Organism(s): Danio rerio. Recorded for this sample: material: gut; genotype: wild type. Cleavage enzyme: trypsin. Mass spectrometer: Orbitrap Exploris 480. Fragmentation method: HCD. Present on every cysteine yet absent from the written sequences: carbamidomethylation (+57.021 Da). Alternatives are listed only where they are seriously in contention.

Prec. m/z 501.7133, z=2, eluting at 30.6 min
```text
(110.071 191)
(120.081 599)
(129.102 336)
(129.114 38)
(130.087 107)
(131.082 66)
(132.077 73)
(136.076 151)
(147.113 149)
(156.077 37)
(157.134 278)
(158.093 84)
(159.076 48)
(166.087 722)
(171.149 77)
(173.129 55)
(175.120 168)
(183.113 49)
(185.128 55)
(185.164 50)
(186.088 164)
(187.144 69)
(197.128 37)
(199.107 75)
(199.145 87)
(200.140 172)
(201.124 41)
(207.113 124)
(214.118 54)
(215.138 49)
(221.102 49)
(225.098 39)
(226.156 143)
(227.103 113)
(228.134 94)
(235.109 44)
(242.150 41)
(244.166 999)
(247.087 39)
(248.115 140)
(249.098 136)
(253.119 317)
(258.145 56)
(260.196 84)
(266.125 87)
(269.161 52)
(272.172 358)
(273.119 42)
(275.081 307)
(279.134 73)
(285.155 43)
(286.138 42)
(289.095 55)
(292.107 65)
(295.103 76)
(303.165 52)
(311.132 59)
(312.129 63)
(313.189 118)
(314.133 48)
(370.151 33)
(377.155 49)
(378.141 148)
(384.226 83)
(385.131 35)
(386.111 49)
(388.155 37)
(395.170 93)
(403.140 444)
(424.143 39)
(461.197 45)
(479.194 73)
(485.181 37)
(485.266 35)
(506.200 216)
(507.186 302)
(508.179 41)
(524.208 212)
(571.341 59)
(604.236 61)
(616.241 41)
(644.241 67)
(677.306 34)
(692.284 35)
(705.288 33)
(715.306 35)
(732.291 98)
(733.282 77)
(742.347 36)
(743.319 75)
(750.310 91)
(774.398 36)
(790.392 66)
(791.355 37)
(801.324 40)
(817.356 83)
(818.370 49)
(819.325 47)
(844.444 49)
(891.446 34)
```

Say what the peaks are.
166.087 y1 +F, 253.119 y2 +S, 266.125 b2 +QH, 395.170 b3 +E, 524.208 b4 +E, 311.132 b5++ +P, 750.310 b6 +E, 235.109 y2-H2O, 461.197 y4-H2O, 248.115 b2-H2O, 249.098 b2-NH3, 377.155 b3-H2O, 378.141 b3-NH3, 506.200 b4-H2O, 507.186 b4-NH3, 604.236 b5-NH3, 732.291 b6-H2O, 733.282 b6-NH3, 819.325 b7-H2O, 314.133 internal PES, 110.071 immonium H, 120.081 immonium F

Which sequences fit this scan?
QHEEPESF
Probability correct: 99%